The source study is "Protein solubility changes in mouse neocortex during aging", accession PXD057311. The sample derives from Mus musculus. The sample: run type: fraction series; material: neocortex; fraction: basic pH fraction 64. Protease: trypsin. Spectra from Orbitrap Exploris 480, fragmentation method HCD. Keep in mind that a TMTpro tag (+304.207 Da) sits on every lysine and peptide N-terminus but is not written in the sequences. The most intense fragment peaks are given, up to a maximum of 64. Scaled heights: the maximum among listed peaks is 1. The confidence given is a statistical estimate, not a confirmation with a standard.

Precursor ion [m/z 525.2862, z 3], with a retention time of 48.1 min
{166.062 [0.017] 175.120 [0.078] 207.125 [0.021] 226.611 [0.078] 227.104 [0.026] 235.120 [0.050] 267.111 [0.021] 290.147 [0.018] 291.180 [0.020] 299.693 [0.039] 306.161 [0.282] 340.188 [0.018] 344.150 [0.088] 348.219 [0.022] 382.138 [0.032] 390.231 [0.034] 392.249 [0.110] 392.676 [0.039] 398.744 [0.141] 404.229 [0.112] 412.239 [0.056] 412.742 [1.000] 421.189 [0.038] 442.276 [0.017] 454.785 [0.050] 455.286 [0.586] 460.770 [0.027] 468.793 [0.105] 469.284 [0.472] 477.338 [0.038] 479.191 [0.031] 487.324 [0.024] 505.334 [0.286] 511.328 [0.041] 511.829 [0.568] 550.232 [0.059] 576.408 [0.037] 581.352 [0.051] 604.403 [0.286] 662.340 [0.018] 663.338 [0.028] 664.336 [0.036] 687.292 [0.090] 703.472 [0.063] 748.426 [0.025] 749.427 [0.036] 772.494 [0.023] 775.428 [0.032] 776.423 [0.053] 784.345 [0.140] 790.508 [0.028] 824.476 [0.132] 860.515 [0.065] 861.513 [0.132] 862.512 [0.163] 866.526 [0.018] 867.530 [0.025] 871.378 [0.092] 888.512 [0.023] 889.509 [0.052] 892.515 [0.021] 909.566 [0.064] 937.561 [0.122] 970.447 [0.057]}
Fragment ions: {"y_1 +R": 175.120, "y_2 +M": 306.161, "y_3 +D": 421.189, "y_4 +E": 550.232, "y_5 +H": 687.292, "y_5^2": 344.150, "y_6 +P": 784.345, "y_6^2": 392.676, "y_7 +S": 871.378, "y_8 +V": 970.447, "b_1 +S": 392.249, "b_2 +L": 505.334, "b_3 +V": 604.403, "b_4 +V": 703.472, "b_5 +S": 790.508, "b_2-H2O": 487.324, "b_5-H2O": 772.494, "a_2": 477.338, "a_3": 576.408, "int(HED)": 382.138, "int(PHED)": 479.191}
Likeliest peptide: SLVVSPHEDMR [99%]
Chemical formula: C61[13C]7H113N17[15N]2O21S; Calculated monoisotopic mass: 1572.8255 Da; Explained intensity: 29%; Protein: Serine/threonine-protein kinase mTOR (Mtor, Q9JLN9); Protein positions: 1641-1651; Order not fixed by the main ion series: none